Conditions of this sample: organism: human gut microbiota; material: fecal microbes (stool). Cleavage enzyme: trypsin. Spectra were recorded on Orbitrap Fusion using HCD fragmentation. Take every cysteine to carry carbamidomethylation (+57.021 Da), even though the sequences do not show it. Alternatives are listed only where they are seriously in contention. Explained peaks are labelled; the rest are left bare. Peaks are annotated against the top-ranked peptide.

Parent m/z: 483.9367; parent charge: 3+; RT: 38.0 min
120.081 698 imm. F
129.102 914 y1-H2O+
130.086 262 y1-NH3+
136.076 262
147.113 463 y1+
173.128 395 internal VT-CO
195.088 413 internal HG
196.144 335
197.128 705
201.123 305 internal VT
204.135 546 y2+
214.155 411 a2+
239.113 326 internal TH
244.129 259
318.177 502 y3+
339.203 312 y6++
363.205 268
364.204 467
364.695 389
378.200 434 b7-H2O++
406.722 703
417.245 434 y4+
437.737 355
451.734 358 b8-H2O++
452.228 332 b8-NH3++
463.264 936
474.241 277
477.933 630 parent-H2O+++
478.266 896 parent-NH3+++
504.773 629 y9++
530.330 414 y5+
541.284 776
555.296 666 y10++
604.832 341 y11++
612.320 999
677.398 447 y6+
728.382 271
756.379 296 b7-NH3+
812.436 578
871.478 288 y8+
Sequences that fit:
1) QLVTHGHFLVNGK, 0.99
Precursor mass error: -0.4 ppm
Intensity explained: 61%
Bonds covered: 10 of 12
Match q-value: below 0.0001
Order taken from the database: Q1-L2, G6-H7